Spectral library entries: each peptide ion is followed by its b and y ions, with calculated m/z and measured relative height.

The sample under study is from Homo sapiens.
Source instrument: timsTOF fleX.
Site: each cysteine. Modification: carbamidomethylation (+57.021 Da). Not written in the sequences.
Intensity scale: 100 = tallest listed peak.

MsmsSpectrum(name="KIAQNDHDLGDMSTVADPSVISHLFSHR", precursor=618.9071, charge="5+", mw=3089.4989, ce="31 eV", mz=[906.415, 1095.606, 996.537, 1092.543, 604.289, 922.438, 883.453], intensity=[100, 98, 90, 69, 65, 51, 20], label=["b17++", "y9", "y8", "b10", "b11++", "b8", "y7"])

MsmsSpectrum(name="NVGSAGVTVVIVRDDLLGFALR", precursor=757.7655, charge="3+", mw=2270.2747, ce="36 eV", mz=[1029.589, 1001.078, 883.494, 922.044, 793.475, 957.562, 893.533, 904.525, 1019.552, 884.484], intensity=[100, 82, 52, 47, 43, 39, 37, 21, 15, 9], label=["y20++", "y19++", "b18++", "y17++", "y14++", "y18++", "y16++", "y8", "y9", "b10"])

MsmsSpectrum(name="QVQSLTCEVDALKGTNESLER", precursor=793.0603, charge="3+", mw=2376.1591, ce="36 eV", mz=[1011.494, 911.436, 967.978, 905.432, 1033.527, 1075.523, 1125.057, 1160.525, 946.430, 1146.611, 860.912, 980.968, 1045.498, 937.452, 780.897, 1217.648, 1231.562, 848.411, 1102.031], intensity=[100, 59, 41, 34, 8, 6, 5, 4, 3, 3, 3, 3, 3, 2, 2, 2, 2, 2, 1], label=["y18++", "y16++", "y17++", "y8", "y9", "y19++", "y20++", "b10", "b8", "y10", "y15++", "b18++", "b9", "b17++", "y14++", "y11", "b11", "y7", "b20++"])

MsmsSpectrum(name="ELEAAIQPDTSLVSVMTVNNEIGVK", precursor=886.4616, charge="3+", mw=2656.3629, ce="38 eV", mz=[951.996, 872.484, 1068.521, 1072.567, 1016.025, 1108.086, 973.531, 773.415, 1104.572], intensity=[100, 80, 73, 72, 46, 44, 40, 27, 27], label=["y18++", "y8", "b10", "y20++", "y19++", "y21++", "y9", "y7", "y10"])